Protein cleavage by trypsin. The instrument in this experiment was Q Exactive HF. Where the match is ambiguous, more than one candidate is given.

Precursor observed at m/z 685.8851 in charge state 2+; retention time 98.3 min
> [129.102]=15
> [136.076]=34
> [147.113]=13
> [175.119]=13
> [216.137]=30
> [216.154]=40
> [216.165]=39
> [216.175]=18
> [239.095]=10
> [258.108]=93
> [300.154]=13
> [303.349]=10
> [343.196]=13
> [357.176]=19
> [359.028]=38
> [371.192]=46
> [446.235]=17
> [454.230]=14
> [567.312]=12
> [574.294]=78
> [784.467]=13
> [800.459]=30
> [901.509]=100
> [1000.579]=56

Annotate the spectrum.
901.509: y10, 258.108: b3, 574.294: y7, 1000.579: y11, 371.192: b4, 800.459: y9, 446.235: y5, 129.102: y1-H2O, 343.196: a4, 147.113: y1, 300.154: internal-GEI

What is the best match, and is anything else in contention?
AGEIVTIIGANGAGK
Estimated probability: 99%
Other candidates: nothing close

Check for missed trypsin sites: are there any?
None present.

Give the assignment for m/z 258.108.
It is b3 at m/z 258.108: the first 3 residues (AGE), charge 1+.

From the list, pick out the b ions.
b3 and b4.

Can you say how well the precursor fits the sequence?
The calculated m/z is 685.8855, so the error is -0.6 ppm.